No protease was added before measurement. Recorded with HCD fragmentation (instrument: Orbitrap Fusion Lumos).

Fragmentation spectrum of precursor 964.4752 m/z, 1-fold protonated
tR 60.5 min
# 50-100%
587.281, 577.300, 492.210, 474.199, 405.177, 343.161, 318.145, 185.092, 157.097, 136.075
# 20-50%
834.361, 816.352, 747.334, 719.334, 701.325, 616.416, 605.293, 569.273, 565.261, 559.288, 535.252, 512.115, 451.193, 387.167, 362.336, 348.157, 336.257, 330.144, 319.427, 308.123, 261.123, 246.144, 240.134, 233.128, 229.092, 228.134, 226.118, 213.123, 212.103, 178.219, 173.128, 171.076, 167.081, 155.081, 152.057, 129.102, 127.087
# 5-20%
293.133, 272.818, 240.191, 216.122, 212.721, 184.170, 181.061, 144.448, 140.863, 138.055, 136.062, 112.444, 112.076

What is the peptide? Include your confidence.
SPYGSLNNI (99%)

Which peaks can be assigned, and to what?
405.177 -> b4, 587.281 -> b6-H2O, 136.075 -> imm Y, 474.199 -> b5-H2O, 157.097 -> a2, 577.300 -> a6, 185.092 -> b2, 318.145 -> internal PYG, 492.210 -> b5, 387.167 -> b4-H2O, 719.334 -> b7, 816.352 -> b8-NH3, 228.134 -> y2-H2O, 701.325 -> b7-H2O, 605.293 -> b6, 348.157 -> b3, 246.144 -> y2, 308.123 -> internal YGS